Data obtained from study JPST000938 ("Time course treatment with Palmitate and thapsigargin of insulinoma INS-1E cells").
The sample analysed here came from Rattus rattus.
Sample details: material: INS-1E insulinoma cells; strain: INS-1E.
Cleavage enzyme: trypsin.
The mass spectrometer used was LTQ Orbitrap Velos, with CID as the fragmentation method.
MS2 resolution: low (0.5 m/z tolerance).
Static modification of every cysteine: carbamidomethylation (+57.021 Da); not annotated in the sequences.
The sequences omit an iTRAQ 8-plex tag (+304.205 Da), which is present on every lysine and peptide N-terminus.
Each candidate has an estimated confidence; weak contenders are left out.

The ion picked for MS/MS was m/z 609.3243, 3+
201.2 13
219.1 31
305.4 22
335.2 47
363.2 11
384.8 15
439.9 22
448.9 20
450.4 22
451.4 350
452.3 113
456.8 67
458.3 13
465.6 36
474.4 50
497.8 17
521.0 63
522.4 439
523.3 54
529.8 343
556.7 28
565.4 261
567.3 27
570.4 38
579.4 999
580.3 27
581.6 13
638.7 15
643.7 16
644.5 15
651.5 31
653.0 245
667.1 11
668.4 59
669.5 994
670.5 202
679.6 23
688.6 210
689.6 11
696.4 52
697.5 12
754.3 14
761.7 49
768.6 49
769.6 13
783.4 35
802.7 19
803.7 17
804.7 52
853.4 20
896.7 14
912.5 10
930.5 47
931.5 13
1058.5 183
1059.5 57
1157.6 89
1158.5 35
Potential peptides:
* FDESM[+15.9949]QVFAK, near certain, 99%
Modifications: oxidation on M5 | Formula: C68[13C]14H128N18[15N]2O24S | Precursor mass error: -1.7 ppm | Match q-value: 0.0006 | Neutral mass: 1824.951 Da
Fragment assignments:
201.2 13 ?
219.1 31 ?
305.4 22 ?
335.2 47 y3²⁺
363.2 11 ?
384.8 15 ?
439.9 22 ?
448.9 20 y5²⁺
450.4 22 ?
451.4 350 y1
452.3 113 ?
456.8 67 b5-H2O²⁺
458.3 13 ?
465.6 36 ?
474.4 50 ?
497.8 17 ?
521.0 63 ?
522.4 439 y2 or y6²⁺
523.3 54 ?
529.8 343 b6²⁺
556.7 28 ?
565.4 261 ?
567.3 27 b2
570.4 38 b7-H2O²⁺
579.4 999 b7²⁺
580.3 27 ?
581.6 13 ?
638.7 15 ?
643.7 16 ?
644.5 15 ?
651.5 31 y3-H2O
653.0 245 b8²⁺
667.1 11 ?
668.4 59 a3
669.5 994 y3
670.5 202 y3 M+1
679.6 23 ?
688.6 210 b9²⁺
689.6 11 ?
696.4 52 b3
697.5 12 b3 M+1
754.3 14 ?
761.7 49 ?
768.6 49 y4
769.6 13 y4 M+1
783.4 35 b4
802.7 19 ?
803.7 17 ?
804.7 52 ?
853.4 20 ?
896.7 14 ?
912.5 10 ?
930.5 47 b5
931.5 13 b5 M+1
1058.5 183 b6
1059.5 57 b6 M+1
1157.6 89 b7
1158.5 35 b7 M+1